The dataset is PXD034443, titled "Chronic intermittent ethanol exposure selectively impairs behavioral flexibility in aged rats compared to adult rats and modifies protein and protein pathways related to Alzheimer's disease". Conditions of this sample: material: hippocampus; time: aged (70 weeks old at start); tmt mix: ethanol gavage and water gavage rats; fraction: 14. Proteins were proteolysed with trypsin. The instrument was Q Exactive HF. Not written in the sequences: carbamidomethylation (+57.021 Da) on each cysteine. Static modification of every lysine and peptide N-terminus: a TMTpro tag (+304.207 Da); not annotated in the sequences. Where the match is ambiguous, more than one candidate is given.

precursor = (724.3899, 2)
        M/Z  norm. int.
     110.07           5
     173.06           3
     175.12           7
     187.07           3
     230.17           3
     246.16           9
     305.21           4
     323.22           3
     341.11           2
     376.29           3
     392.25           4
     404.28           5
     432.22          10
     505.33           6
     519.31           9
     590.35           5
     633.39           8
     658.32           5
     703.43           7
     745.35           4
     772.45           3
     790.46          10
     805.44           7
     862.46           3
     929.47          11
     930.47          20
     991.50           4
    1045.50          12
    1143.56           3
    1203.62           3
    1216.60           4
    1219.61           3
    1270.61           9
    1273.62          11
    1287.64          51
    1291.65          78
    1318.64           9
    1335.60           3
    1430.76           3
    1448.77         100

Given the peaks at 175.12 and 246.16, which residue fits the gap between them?
The gap amounts to 71.04; the matching residue is alanine (A) at residue mass 71.04.

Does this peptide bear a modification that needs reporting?
No, none to report.

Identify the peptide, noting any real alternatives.
VDALSPEGEAR, very strong, 99%

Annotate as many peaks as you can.
929.47	y(9)
790.46	b(5)
432.22	y(4)
246.16	y(2)
519.31	b(2)
175.12	y(1)
703.43	b(4)
590.35	b(3)
404.28	b(1)
658.32	y(6)
745.35	y(7)
305.21	cleaved tag
772.45	b(5)-H2O
376.29	a(1)

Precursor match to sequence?
Against the calculated m/z of 724.3892, the error is +0.9 ppm.

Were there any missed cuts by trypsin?
No missed sites.

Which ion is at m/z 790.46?
The m/z 790.46 peak is b(5), meaning the first 5 residues (VDALS), charge 1+.